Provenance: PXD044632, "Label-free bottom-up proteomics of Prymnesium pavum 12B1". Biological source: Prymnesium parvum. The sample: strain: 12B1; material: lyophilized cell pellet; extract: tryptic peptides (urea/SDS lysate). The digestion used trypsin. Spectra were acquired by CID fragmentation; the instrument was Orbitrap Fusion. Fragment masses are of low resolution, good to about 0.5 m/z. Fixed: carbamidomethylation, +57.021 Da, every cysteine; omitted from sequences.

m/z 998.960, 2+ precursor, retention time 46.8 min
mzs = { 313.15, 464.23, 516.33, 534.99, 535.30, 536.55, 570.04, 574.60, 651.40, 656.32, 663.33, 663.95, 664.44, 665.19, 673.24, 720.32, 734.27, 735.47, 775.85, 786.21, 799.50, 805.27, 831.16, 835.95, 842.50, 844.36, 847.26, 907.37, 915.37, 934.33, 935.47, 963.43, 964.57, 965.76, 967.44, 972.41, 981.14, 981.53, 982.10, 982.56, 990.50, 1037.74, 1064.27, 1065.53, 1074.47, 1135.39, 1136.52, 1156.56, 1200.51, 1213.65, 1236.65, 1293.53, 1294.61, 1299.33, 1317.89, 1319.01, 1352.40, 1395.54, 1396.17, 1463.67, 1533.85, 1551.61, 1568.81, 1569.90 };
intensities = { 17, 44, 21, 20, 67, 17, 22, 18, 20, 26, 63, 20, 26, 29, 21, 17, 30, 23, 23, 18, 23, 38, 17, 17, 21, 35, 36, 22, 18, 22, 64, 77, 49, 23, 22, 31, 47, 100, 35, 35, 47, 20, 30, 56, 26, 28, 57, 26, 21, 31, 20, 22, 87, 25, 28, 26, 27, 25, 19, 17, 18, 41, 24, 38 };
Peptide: LESVSSTGTATGTAAGAACER (confidence 0.99)
PTMs: only the fixed ones | Calculated mass: 1995.9167 Da | Explained intensity: 29% | Backbone bonds with an ion: 12 of 20 | Source protein: Protein MON2 homolog (AB1Y20_007511, A0AB34IZ11) | Protein's organism: Prymnesium parvum
What each peak is:
mz,ion
963.43,y10
535.30,y4
663.33,y6
964.57,y10 isotope
464.23,y3
805.27,y8
844.36,b9-H2O
734.27,y7
1064.27,y11
1135.39,y12
1568.81,y17
1293.53,y14
516.33,b5
1236.65,y13
1533.85,b18
915.37,b10-H2O
1463.67,y16-H2O